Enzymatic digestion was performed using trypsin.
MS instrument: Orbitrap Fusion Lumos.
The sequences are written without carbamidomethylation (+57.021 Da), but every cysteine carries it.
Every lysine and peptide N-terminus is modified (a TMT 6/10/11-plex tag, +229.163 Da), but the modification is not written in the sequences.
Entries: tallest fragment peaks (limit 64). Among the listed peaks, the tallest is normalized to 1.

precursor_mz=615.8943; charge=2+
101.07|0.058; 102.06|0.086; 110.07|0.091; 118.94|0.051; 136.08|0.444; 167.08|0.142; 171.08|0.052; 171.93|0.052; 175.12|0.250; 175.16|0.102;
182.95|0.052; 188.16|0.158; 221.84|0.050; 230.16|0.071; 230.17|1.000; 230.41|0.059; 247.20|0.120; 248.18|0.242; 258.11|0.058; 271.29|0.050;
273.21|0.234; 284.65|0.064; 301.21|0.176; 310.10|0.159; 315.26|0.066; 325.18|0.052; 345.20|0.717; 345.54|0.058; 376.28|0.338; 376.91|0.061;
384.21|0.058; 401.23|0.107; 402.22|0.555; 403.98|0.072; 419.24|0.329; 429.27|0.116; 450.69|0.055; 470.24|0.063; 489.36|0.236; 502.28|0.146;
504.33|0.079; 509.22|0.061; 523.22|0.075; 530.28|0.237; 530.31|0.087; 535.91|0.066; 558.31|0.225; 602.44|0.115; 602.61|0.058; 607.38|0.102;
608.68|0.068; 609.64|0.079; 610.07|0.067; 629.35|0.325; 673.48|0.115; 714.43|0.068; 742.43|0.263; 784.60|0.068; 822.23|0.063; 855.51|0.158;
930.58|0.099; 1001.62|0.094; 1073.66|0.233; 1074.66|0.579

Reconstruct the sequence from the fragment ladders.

Taking the precursor at m/z 615.8943 with its charge of 2+, we get a neutral mass of 1229.774 Da.

From the C-terminus, the y series, with water plus one proton (19.018) as its origin:
y1 376.28: +357.26 = K(+229.16)
y2 489.36: +113.08 = L/I
y3 602.44: +113.08 = L/I
y4 673.48: +71.04 = A
y6 930.58: +257.10 = tentatively A + W, or C(+57.02) + P, or E + Q, order unknown
MH+ - last y ion: 300.20 = A with the terminal +229.16

b-ion ladder, read starting at the N-terminus, from a single proton (1.007):
b1 301.21: +300.20 = A with the terminal +229.16
b2 429.27: +128.06 = Q
b3 558.31: +129.04 = E
b4 629.35: +71.04 = A
b5 742.43: +113.08 = L/I
b6 855.51: +113.08 = L/I
Going from the last b ion to the whole peptide (MH+ minus water): 357.26 = K(+229.16)

Spectrum assigned to AQEAILK (calc. 1229.775 Da). The steps do not tell L from I, so the letters chosen there are not shown by the ladders.

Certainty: 99%
Labelled peaks:
mz,ion
230.17,cleaved tag
376.28,y1
629.35,b4
742.43,b5
489.36,y2
273.21,a1
558.31,b3
301.21,b1
855.51,b6
429.27,b2
602.44,y3
673.48,y4
607.38,precursor-NH3++
930.58,y6
530.31,a3
102.06,immonium E
714.43,a5
101.07,immonium Q